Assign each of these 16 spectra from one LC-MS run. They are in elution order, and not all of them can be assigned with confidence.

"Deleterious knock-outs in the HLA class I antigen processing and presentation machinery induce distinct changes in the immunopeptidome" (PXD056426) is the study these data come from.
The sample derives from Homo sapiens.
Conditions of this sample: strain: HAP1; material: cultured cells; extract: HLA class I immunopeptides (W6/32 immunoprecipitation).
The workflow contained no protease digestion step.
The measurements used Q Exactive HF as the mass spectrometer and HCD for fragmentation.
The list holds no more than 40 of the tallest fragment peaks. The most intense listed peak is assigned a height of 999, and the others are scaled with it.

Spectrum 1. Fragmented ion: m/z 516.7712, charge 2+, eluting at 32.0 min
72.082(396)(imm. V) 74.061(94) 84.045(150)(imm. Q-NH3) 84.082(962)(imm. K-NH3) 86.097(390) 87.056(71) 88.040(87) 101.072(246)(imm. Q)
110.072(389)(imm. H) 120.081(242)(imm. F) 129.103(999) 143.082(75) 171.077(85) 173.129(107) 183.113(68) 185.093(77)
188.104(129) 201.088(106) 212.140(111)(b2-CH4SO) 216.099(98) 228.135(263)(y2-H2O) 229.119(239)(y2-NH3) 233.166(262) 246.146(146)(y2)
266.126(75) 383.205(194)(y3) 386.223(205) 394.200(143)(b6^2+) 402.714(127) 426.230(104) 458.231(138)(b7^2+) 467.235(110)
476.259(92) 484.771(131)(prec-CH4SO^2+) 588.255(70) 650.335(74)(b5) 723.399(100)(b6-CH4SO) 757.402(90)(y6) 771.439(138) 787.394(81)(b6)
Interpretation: KM[Oxidation]FQVHQV
How sure: 99%
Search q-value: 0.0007

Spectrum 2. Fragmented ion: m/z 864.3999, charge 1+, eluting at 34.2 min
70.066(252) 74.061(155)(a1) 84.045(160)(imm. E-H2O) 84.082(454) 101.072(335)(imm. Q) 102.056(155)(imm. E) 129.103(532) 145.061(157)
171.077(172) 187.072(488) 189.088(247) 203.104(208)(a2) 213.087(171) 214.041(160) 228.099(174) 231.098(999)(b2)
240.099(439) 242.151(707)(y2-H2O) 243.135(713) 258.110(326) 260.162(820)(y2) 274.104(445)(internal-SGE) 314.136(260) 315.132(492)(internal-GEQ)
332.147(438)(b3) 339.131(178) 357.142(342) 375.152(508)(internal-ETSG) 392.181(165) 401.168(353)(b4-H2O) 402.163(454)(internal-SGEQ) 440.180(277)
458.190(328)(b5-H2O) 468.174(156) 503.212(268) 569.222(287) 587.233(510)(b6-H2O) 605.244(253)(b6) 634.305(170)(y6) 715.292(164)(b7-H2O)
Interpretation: TETSGEQL
How sure: 90%
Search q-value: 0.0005

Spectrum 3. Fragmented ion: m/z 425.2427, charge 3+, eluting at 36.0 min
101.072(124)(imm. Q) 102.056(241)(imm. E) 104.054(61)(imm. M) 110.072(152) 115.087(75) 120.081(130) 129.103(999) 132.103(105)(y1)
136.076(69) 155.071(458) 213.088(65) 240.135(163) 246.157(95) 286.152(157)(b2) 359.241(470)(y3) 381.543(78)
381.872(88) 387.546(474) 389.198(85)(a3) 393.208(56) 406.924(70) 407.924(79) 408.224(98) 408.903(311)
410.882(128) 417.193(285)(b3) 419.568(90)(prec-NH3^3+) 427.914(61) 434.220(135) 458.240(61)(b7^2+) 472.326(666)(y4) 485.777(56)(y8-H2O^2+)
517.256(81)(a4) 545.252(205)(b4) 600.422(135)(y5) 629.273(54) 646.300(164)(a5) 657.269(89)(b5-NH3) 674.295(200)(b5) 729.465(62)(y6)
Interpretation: REMQEKLARL
How sure: 99%
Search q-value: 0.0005

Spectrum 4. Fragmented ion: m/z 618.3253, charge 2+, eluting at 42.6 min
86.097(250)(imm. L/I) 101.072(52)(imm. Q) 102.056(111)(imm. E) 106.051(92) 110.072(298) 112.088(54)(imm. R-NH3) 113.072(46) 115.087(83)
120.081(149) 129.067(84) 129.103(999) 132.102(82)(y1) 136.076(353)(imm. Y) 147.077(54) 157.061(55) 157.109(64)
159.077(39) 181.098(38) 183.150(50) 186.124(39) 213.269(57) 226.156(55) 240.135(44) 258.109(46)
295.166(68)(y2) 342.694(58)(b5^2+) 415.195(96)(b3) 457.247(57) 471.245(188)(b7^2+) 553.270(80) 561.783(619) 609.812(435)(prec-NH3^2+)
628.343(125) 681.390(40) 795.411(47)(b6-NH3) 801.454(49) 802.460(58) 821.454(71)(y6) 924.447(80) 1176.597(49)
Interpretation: REEIRQEYL
How sure: 99%
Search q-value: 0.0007

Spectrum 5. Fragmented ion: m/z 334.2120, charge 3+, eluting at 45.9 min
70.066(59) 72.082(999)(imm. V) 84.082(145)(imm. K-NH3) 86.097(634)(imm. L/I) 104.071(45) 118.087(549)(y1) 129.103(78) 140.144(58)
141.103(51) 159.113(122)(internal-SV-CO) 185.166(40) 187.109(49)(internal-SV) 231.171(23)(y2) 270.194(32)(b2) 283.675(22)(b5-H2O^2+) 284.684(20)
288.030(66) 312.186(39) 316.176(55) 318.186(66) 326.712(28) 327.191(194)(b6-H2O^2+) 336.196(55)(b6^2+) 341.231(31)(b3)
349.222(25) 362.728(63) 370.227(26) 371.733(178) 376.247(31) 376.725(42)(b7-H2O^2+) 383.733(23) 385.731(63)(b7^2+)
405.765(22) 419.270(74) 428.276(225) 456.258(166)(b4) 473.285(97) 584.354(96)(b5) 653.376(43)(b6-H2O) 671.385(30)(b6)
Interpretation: RLADKSVLV
How sure: 99%
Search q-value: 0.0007

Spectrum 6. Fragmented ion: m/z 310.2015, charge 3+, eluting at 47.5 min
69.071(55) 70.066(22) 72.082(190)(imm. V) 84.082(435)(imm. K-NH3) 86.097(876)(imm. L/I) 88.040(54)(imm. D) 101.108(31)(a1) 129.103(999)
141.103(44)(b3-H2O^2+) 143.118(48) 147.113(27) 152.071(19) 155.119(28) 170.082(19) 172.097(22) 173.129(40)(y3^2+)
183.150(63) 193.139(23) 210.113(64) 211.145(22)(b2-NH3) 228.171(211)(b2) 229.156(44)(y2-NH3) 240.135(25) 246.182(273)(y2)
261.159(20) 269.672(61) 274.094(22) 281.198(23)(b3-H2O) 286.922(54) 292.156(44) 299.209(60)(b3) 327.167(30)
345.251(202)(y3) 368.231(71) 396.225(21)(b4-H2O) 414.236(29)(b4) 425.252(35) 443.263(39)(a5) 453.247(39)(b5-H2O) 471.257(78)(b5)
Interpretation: KVADGLVKV
How sure: 99%
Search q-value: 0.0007

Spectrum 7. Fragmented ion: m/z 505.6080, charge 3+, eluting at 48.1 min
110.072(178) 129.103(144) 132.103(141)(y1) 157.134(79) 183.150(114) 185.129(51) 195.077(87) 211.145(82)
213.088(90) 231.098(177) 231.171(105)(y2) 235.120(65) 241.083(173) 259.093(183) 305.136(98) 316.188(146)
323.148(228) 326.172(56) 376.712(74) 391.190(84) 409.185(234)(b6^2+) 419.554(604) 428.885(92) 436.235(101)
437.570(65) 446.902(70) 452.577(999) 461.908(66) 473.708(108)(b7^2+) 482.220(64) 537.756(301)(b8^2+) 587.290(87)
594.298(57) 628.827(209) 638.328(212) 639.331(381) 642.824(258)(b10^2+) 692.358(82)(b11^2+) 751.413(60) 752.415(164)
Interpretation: REMREDEKPLVL
How sure: 90%
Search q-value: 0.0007

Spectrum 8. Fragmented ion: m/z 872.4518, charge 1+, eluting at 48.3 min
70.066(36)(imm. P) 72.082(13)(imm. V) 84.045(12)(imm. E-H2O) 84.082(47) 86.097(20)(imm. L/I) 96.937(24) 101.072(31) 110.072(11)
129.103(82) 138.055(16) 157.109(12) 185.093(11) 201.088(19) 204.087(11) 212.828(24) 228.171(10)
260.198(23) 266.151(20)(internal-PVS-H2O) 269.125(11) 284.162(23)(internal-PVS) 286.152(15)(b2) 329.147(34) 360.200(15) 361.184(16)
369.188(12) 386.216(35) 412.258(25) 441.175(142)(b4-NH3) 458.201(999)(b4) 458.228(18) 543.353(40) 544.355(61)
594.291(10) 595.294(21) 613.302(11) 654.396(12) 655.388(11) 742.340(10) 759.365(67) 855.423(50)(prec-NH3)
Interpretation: REGDPVSL
How sure: 85%
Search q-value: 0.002

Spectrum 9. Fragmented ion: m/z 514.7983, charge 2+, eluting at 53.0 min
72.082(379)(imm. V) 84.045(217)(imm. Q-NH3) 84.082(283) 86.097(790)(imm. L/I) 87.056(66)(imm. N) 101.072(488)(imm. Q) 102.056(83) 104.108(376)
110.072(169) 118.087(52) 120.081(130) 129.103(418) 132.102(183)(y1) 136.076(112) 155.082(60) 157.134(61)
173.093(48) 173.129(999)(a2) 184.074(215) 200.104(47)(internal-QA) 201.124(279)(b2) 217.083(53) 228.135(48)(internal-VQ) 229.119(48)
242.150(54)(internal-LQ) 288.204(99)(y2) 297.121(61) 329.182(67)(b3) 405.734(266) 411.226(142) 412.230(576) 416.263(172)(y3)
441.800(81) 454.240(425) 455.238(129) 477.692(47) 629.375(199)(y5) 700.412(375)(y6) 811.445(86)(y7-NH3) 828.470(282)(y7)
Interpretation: SLQANVQRL
How sure: 99%
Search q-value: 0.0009

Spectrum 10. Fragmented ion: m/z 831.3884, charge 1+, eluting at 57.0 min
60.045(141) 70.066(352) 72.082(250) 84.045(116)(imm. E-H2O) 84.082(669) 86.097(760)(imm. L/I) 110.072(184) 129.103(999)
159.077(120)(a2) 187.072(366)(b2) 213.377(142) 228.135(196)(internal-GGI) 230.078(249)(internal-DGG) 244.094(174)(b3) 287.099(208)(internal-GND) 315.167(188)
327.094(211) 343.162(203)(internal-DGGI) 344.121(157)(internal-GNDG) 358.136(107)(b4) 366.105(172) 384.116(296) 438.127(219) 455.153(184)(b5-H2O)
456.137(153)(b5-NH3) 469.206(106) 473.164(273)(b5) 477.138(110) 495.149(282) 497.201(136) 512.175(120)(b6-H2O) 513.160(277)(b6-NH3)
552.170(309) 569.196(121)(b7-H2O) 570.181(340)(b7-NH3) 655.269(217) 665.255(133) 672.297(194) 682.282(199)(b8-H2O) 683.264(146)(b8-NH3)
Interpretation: GEGNDGGIL
How sure: 99%
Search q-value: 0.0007

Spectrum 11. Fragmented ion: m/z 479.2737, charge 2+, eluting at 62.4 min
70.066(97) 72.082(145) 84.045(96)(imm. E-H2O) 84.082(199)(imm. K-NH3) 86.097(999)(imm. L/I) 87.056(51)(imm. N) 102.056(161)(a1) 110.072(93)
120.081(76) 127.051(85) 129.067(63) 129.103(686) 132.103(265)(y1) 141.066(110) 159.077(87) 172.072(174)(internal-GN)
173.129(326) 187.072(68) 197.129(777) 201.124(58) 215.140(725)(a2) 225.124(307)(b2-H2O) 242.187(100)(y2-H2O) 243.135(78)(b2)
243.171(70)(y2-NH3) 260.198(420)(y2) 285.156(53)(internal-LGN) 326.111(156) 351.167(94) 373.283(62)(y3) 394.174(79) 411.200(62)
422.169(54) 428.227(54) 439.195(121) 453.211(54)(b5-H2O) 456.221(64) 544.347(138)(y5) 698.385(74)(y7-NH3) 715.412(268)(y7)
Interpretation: ELGNGNIKL
How sure: 99%
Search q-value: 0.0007

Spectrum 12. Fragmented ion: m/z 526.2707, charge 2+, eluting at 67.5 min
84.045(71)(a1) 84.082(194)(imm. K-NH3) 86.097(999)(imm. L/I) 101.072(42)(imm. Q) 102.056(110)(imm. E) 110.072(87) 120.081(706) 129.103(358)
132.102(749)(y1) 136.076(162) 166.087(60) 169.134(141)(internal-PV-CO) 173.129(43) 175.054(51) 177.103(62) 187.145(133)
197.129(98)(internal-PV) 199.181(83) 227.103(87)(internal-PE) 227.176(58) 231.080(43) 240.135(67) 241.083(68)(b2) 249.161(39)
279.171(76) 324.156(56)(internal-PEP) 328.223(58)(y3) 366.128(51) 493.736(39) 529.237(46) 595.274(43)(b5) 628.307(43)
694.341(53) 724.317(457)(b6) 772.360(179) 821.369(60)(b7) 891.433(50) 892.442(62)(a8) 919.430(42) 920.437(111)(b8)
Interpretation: [Gln->pyro-Glu]-QEEKPEPVL
How sure: 99%
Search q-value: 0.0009

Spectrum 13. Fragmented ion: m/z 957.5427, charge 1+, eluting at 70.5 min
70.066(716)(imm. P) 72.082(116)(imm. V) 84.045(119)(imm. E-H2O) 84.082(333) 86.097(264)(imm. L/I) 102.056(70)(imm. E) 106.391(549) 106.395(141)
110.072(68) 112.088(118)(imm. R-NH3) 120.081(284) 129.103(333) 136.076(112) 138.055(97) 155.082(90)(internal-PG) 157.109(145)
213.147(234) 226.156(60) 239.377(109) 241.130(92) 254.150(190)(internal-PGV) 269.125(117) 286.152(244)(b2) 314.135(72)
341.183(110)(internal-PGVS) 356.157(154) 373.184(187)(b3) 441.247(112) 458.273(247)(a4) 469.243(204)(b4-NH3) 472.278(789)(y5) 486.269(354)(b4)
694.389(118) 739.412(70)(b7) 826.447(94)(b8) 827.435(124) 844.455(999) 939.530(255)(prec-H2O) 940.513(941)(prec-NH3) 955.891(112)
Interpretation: RESIPGVSL
How sure: 99%
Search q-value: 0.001

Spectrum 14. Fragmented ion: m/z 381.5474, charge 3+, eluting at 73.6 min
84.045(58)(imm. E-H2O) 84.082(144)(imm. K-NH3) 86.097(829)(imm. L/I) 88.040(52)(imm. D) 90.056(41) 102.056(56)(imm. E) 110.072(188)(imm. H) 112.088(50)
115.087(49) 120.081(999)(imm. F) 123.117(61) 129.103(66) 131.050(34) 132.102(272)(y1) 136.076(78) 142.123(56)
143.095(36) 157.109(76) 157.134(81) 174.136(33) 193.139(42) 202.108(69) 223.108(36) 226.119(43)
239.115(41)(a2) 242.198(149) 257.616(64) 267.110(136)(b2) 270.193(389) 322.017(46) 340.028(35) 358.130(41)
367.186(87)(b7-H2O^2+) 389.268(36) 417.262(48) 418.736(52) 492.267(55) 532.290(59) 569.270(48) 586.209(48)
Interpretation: HEIDGKALFL
How sure: 60%

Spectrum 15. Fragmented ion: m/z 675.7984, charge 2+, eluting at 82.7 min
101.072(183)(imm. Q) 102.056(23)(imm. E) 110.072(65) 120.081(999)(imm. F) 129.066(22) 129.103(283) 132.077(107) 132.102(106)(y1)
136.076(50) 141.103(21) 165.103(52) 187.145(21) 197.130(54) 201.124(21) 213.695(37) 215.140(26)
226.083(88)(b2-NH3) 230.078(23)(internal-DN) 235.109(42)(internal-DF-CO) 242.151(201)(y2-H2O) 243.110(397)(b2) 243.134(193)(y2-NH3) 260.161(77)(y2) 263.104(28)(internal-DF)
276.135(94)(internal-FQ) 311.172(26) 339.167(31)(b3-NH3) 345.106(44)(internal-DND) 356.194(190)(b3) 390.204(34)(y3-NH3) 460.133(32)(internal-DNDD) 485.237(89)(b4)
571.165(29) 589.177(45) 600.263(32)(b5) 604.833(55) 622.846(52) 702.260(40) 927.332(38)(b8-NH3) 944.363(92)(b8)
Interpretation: NQIEDNDDFQL
How sure: 99%
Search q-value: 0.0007

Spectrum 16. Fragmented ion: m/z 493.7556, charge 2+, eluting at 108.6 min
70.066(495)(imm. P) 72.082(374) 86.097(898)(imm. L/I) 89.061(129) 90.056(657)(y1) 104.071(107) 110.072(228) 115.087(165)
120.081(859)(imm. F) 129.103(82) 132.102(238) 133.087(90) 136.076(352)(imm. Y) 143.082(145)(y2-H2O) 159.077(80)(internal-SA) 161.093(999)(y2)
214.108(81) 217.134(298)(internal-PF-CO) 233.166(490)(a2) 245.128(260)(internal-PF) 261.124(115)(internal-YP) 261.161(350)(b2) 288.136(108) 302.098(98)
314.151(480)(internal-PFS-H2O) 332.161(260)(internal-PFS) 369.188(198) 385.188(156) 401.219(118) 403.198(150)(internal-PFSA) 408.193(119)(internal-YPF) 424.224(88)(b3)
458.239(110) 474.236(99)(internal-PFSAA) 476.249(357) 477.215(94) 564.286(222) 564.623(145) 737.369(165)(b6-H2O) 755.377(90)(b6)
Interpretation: FLYPFSAAA
How sure: 98%
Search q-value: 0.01